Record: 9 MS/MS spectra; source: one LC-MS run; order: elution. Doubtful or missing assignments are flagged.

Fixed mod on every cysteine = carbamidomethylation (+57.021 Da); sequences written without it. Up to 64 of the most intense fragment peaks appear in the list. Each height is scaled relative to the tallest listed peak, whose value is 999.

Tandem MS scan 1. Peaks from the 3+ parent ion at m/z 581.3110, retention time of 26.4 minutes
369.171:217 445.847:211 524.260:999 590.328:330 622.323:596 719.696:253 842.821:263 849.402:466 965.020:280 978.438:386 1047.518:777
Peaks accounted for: 1047.518 y9 | 524.260 y9²⁺ | 622.323 y11²⁺ | 369.171 b4-NH3
Likeliest peptide: LNASLPVPKPM(+15.99)ENSTK
Estimated confidence: toss-up, 60%
Other possibilities: nothing close

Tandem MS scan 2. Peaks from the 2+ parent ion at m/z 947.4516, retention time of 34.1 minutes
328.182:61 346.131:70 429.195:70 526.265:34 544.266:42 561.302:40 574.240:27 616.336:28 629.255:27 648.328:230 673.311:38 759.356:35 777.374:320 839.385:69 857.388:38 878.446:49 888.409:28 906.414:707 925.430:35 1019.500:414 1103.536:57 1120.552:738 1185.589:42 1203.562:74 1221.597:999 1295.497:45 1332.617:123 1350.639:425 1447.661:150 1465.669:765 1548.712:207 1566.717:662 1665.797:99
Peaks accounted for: 561.302 y5 | 648.328 y6 | 777.374 y7 | 906.414 y8 | 1019.500 y9 | 1120.552 y10 | 1221.597 y11 | 1350.639 y12 | 1465.669 y13 | 1566.717 y14 | 1665.797 y15 | 328.182 b3 | 544.266 b5 | 673.311 b6 | 759.356 y7-H2O | 888.409 y8-H2O | 1103.536 y10-NH3 | 1332.617 y12-H2O | 1447.661 y13-H2O | 1548.712 y14-H2O | 857.388 b8-H2O
Likeliest peptide: LDVTDETTIEESAESVR
Estimated confidence: near certain, 99%
Other possibilities: nothing close
Theoretical neutral mass: 1892.8851 Da
Explained intensity: 92%

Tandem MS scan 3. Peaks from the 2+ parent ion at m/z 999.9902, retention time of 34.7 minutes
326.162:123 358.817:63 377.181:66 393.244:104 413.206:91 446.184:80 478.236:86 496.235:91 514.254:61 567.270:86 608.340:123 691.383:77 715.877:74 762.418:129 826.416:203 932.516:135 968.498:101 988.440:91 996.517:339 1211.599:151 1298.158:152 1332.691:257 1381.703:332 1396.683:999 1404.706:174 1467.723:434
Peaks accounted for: 393.244 y3 | 608.340 y5 | 826.416 y7 | 996.517 y9 | 1396.683 y13 | 1467.723 y14 | 691.383 y6-CH4SO | 762.418 y7-CH4SO | 932.516 y9-CH4SO | 413.206 b4-H2O | 514.254 b5-H2O
Likeliest peptide: ELTSTAGEDVAVAM(+15.99)NTFVK
Estimated confidence: very likely, 90%
Other possibilities: nothing close
Theoretical neutral mass: 1997.9616 Da
Explained intensity: 58%

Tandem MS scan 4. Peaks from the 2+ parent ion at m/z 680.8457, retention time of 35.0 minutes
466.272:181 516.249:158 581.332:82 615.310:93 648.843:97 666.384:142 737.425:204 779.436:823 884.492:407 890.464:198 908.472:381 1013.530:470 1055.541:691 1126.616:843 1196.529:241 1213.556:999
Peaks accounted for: 466.272 y4 | 666.384 y6 | 737.425 y7 | 884.492 y8 | 1013.530 y9 | 1126.616 y10
Likeliest peptide: SM(+15.99)IEFASIYGVK
Estimated confidence: near certain, 99%
Other possibilities: nothing close
Theoretical neutral mass: 1359.6744 Da
Explained intensity: 37%

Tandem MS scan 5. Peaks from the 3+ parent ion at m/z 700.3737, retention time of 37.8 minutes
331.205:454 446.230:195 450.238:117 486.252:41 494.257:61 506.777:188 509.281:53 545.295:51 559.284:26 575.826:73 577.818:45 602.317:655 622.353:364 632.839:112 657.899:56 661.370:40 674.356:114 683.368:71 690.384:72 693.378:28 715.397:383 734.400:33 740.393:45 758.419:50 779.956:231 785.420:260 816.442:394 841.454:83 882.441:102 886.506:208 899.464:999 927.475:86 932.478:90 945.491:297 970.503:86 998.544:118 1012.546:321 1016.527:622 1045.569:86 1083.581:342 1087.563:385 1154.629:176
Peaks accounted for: 446.230 y4 | 545.295 y5 | 602.317 y6 | 715.397 y7 | 816.442 y8 | 945.491 y9 | 1016.527 y10 | 1087.563 y11 | 509.281 b5 | 622.353 b6 | 785.420 b7 | 899.464 b8 | 450.238 b8²⁺ | 1012.546 b9 | 506.777 b9²⁺ | 1083.581 b10 | 1154.629 b11 | 577.818 b11²⁺ | 927.475 y9-H2O | 882.441 b8-NH3 | 740.393 b14-H2O²⁺ | 559.284 int. PAIYN
Likeliest peptide: KPDPAIYNLAAETLGVDPSK
Estimated confidence: near certain, 99%
Other possibilities: nothing close
Theoretical neutral mass: 2098.0946 Da
Explained intensity: 74%

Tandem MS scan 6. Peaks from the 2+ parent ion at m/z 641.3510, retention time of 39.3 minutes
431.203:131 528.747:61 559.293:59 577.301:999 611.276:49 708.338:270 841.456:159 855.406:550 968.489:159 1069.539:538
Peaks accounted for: 577.301 y5 | 708.338 y6 | 855.406 y7 | 968.489 y8 | 1069.539 y9 | 559.293 y5-H2O | 841.456 b8-H2O
Likeliest peptide: LVTLFMPGFEK
Estimated confidence: near certain, 99%
Other possibilities: nothing close
Theoretical neutral mass: 1280.6839 Da
Explained intensity: 92%

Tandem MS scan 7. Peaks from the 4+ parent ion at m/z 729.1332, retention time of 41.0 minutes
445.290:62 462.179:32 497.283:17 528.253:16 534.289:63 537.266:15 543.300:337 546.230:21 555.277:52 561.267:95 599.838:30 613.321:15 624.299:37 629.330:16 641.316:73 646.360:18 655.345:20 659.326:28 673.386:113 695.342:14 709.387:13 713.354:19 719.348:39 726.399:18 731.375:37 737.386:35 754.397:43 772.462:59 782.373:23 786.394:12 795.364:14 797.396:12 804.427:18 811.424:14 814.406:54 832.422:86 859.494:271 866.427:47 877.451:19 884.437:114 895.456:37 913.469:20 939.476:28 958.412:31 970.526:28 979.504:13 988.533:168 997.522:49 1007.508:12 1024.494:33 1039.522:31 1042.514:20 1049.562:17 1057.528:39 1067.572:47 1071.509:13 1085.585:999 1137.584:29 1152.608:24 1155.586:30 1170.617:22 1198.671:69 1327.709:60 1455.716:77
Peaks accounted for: 673.386 y6 | 772.462 y7 | 859.494 y8 | 988.533 y9 | 1085.585 y10 | 543.300 y10²⁺ | 1198.671 y11 | 599.838 y11²⁺ | 1327.709 y12 | 561.267 b5 | 731.375 b7 | 832.422 b8 | 1057.528 b10 | 1170.617 b11 | 970.526 y9-H2O | 1067.572 y10-H2O | 534.289 y10-H2O²⁺ | 713.354 b7-H2O | 814.406 b8-H2O | 1039.522 b10-H2O | 1152.608 b11-H2O | 1455.716 b14-H2O | 804.427 a8 | 555.277 int. PQLTD | 641.316 int. PESVEV
Likeliest peptide: FEQGVIGTPQLTDSIEIPESVEVLGQK
Estimated confidence: very likely, 90%
Other possibilities: nothing close
Theoretical neutral mass: 2912.5019 Da
Explained intensity: 73%

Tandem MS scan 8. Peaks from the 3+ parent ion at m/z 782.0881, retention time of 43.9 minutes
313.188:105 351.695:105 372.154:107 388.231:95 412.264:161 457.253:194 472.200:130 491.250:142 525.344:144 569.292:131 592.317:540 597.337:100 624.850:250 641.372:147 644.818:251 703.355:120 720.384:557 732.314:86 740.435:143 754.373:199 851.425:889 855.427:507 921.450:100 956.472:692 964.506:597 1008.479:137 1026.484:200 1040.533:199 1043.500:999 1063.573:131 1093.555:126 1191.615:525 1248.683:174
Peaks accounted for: 388.231 y3 | 592.317 y5 | 720.384 y6 | 851.425 y7 | 964.506 y8 | 1063.573 y9 | 1191.615 y11 | 525.344 b6 | 703.355 y6-NH3 | 313.188 int. IAQ
Likeliest peptide: GLAVAIAQNVDTGAVLMQGFVNR
Estimated confidence: very likely, 90%
Other possibilities: nothing close
Theoretical neutral mass: 2343.2369 Da
Explained intensity: 41%
Probable co-eluting peptide: FAGPFSTTSFSTNAK (2+, m/z 781.88): 754.373 y7 | 855.427 y8 | 956.472 y9 | 1043.500 y10

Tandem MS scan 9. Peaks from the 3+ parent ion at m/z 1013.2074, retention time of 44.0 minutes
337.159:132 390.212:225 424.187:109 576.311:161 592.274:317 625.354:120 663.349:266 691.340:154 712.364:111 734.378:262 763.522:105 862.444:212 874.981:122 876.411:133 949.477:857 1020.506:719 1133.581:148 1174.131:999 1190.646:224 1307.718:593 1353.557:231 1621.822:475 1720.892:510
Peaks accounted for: 390.212 y3 | 576.311 y5 | 663.349 y6 | 734.378 y7 | 862.444 y8 | 949.477 y9 | 1020.506 y10 | 1133.581 y11 | 1174.131 y23²⁺ | 1307.718 y26²⁺ | 424.187 b4 | 592.274 b6 | 691.340 b7 | 1621.822 b16 | 1720.892 b17
Likeliest peptide: (-17.03)-QPQSPAVSATESRVSLVLALASQASSVSQR
Estimated confidence: very likely, 90%
Other possibilities: nothing close
Theoretical neutral mass: 3036.5840 Da
Explained intensity: 84%

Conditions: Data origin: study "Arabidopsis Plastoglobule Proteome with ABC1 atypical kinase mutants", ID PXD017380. Species of origin: Arabidopsis thaliana. The sample: strain: Col-0; time: 2.5 weeks growth; medium: soil, 16 hour photoperiod. The digesting enzyme was trypsin. Measurements were performed with Q Exactive as the instrument.